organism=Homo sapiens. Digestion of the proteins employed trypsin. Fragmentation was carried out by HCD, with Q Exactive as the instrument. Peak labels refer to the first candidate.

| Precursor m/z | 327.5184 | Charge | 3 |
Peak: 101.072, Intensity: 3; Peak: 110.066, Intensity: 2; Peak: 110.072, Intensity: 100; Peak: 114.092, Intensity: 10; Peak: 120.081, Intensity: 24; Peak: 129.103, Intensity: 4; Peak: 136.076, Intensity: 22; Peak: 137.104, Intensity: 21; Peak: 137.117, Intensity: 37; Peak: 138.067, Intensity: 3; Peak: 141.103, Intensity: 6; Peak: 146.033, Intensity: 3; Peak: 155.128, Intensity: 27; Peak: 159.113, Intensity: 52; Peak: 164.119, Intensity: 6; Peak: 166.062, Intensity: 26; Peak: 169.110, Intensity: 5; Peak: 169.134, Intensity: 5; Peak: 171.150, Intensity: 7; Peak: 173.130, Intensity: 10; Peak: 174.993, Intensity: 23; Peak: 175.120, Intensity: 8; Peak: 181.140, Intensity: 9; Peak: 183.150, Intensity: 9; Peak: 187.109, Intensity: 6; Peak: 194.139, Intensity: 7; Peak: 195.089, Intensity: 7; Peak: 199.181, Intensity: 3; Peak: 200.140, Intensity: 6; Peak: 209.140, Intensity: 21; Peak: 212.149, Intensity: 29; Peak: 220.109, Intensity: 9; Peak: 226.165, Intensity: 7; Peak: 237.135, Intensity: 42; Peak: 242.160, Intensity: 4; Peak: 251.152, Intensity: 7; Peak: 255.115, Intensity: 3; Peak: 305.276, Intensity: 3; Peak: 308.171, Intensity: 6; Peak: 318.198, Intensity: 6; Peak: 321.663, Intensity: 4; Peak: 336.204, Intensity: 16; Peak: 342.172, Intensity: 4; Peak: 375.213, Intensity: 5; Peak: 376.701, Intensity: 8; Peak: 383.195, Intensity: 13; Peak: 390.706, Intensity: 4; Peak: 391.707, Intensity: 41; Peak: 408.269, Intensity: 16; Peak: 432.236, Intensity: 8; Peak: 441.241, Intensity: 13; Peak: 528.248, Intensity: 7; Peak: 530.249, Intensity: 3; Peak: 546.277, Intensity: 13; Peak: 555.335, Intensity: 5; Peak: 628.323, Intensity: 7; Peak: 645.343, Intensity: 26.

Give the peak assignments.
* 155.128 = y(1) +K(+8)
* 212.149 = y(2) +G
* 375.213 = y(3) +Y
* 432.236 = y(4) +G
* 546.277 = y(5) +N
* 645.343 = y(6) +V
* 391.707 = y(7)^2 +H
* 441.241 = y(8)^2 +V
* 336.204 = b(3) +VVH
* 137.117 = y(1)-18
* 194.139 = y(2)-18
* 628.323 = y(6)-17
* 383.195 = y(7)-17^2
* 171.150 = a(2)
* 209.140 = internal VH-28
* 237.135 = internal VH
* 110.072 = imm H
* 136.076 = imm Y

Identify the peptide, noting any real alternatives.
VVHVNGYGK(+8)
How sure: very strong, 99%

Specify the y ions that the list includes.
y1, y2, y3, y4, y5, y6, y7 and y8.

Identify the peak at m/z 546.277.
The ion y(5) accounts for m/z 546.277: the last 5 residues (NGYGK), charge 1+.